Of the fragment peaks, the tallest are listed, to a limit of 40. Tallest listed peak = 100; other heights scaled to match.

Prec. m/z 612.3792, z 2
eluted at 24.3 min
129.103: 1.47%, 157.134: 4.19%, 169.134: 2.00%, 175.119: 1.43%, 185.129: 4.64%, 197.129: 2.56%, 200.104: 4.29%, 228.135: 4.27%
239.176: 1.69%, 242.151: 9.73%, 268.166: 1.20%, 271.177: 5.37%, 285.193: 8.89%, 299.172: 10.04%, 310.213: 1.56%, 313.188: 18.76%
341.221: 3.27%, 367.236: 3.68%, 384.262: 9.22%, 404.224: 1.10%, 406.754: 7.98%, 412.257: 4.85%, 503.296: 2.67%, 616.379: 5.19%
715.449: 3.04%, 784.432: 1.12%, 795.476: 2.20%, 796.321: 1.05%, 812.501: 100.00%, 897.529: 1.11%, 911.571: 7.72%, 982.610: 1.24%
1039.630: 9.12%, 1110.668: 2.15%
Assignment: LAGAVPVIVQTR (0.99)
Theoretical neutral mass: 1222.7398 Da
Neutral mass: 1222.744 Da
Peak labels: a2 = 157.134; int. VP-CO = 169.134; y1 = 175.119; b2 = 185.129; int. VP = 197.129; int. AGA = 200.104; int. VQ = 228.135; b3 = 242.151; int. AVP = 268.166; a4 = 285.193; int. AGAV = 299.172; int. PVI = 310.213; b4 = 313.188; int. IVQ = 341.221; int. AVPV = 367.236; a5 = 384.262; y3 = 404.224; y7++ = 406.754; b5 = 412.257; y4 = 503.296; y5 = 616.379; y6 = 715.449; y7-NH3 = 795.476; y7 = 812.501; y8 = 911.571; y9 = 982.610; y10 = 1039.630; y11 = 1110.668

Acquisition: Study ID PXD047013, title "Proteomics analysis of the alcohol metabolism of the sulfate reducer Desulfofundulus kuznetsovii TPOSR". Origin (species): Desulfofundulus sp. TPOSR. Recorded for this sample: strain: TPOSR (DSM 110707); genome: GCF_011393055.1; material: cells; treatment: lactate (20 mM) as electron donor; time: mid-exponential phase. Digested with trypsin. Instrument used: Orbitrap Exploris 480. Fragmentation used: HCD.